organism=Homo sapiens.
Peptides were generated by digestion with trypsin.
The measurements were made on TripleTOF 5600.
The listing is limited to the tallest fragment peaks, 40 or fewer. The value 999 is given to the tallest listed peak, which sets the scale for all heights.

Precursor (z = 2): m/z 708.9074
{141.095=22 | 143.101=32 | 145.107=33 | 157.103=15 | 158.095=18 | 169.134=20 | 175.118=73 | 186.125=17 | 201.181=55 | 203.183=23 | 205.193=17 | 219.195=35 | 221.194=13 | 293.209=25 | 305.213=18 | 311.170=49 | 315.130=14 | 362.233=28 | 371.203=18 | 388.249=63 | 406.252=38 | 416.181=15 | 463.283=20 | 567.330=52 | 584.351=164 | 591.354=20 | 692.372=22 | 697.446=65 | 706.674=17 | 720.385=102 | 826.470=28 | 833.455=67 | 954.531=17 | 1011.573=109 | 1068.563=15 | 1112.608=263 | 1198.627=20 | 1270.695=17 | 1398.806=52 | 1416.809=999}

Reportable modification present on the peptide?
Yes. What should be reported: an iTRAQ 8-plex tag on the N-terminus.

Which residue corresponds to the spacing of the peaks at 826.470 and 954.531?
The gap equals 128.061 and corresponds to glutamine (Q), which has a residue mass of 128.059.

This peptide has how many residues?
10 residues.

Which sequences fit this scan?
[iTRAQ8plex]-TGQEIPVNVR (very strong)

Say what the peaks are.
1416.81,parent
584.35,y5
1011.57,y9
720.39,b4
175.12,y1
833.46,b5
697.45,y6
567.33,y5-NH3
311.17,internal PVN
826.47,y7
463.28,b2
158.10,y1-NH3
371.20,y3-NH3
305.21,tag ion
954.53,y8
315.13,internal GQE

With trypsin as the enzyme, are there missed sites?
None.

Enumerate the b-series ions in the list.
b2, b4 and b5.